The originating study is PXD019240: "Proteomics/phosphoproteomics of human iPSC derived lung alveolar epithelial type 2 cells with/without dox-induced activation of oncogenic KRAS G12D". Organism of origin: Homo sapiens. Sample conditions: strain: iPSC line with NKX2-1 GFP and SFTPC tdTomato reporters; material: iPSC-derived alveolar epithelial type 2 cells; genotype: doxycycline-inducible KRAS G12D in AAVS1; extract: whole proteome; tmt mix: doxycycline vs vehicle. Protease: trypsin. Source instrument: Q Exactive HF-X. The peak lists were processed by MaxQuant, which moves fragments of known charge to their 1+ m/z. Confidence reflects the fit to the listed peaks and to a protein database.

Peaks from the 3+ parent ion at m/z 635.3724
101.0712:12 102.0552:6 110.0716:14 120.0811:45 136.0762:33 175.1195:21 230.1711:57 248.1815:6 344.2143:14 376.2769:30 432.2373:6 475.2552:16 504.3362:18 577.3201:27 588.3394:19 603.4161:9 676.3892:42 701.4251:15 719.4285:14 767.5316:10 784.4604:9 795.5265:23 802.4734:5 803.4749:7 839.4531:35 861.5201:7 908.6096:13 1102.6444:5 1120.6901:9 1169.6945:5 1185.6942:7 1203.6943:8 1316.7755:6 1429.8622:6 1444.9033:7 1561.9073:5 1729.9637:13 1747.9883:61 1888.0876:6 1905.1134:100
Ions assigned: {"y1": 175.12, "y3": 603.42, "y7": 1102.64, "y8": 1203.69, "y9": 1316.78, "y10": 1429.86, "b1": 344.21, "b2": 475.26, "b3": 588.34, "b4": 701.43, "b5": 802.47, "b5-H2O": 784.46, "immonium Q": 101.07, "immonium E": 102.06, "tag ion": 230.17}
What it could be: {"[+229.1629]-NMLLTLEQEAK[+229.1629]R": "high"}
Modifications: a TMT 6/10/11-plex tag on the N-terminus and a TMT 6/10/11-plex tag on K11
Calculated mass: 1903.0967 Da
Matched intensity: 28%
Bond coverage: 7 of 11
Source protein: Large ribosomal subunit protein uL29m (MRPL47, Q9HD33)
Protein positions: 110-121
Species: Homo sapiens